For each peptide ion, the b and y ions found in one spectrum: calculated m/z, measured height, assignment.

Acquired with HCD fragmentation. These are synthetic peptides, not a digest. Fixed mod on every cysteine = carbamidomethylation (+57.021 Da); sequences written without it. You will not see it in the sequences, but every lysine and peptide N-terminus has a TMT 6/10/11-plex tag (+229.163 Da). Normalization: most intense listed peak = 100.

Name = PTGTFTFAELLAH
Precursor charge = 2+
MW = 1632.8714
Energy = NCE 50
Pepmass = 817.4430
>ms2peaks
156.077,100 y1
227.114,18 y2
327.223,1 b1
340.198,2 y3
428.271,11 b2
485.292,14 b3
586.340,36 b4
733.408,25 b5
834.456,25 b6
981.524,7 b7
1052.561,5 b8
1181.604,2 b9

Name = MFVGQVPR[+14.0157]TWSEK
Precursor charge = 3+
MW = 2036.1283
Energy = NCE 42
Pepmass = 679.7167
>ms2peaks
361.211,100 b1
376.276,77 y1
505.318,20 y2
508.279,82 b2
573.827,10 y7^2+
592.350,61 y3
607.348,50 b3
664.369,57 b4
715.901,11 y10^2+
765.435,20 y11^2+
778.430,38 y4
792.428,88 b5
838.970,12 y12^2+
879.477,30 y5
891.496,39 b6
1146.647,14 y7

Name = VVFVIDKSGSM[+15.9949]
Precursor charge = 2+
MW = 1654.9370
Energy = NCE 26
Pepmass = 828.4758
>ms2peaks
166.053,4 y1
253.085,3 y2
329.239,100 b1
397.139,6 y4
428.307,82 b2
575.375,40 b3
630.410,41 b7^2+
664.360,5 y10^2+
673.926,40 b8^2+
674.444,64 b4
702.437,24 b9^2+
745.953,67 b10^2+
754.397,77 y5
787.528,26 b5
869.424,23 y6
902.555,68 b6
982.508,23 y7
1081.576,10 y8
1228.645,18 y9
1259.813,3 b7
1327.713,16 y10

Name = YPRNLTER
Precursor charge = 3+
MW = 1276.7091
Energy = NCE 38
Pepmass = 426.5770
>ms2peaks
175.119,87 y1
304.162,18 y2
323.697,27 b3^2+
380.719,26 b4^2+
393.234,100 b1
394.722,2 y6^2+
405.209,47 y3
437.261,10 b5^2+
443.249,41 y7^2+
487.785,13 b6^2+
490.286,2 b2
518.293,26 y4
552.306,21 b7^2+
632.336,33 y5
646.387,2 b3